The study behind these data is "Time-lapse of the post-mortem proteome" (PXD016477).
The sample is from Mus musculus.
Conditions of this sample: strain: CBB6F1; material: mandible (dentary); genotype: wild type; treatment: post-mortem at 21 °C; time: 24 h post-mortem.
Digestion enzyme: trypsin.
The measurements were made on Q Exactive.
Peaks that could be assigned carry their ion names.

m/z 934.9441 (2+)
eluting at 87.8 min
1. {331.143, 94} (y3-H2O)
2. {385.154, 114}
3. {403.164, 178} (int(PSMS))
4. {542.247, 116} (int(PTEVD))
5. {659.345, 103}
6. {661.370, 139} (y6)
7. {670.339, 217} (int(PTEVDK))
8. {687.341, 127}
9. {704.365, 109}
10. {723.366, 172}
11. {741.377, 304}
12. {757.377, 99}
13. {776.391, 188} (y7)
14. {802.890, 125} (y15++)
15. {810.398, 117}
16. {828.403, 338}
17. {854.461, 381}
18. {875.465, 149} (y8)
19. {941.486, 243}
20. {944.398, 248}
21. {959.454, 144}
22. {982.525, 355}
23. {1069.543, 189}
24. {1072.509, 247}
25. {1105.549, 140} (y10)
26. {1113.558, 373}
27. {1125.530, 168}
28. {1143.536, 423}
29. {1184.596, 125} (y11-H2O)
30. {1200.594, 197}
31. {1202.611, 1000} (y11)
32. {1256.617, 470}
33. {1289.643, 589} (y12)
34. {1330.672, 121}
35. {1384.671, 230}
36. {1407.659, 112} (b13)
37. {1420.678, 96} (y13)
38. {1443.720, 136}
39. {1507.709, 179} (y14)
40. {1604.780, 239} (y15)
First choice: YTPSMSPTEVDKAIQMA (prob. 99%)
PTMs: none; Formula: C80H129N19O28S2; Theoretical neutral mass: 1867.8696 Da; Share of listed intensity explained: 41%; Backbone bonds with an ion: 10 of 16; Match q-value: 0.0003; From protein: Matrix metalloproteinase-20 (Mmp20, P57748); Observed mass: 1867.874 Da; Specificity: one end was not made by the enzyme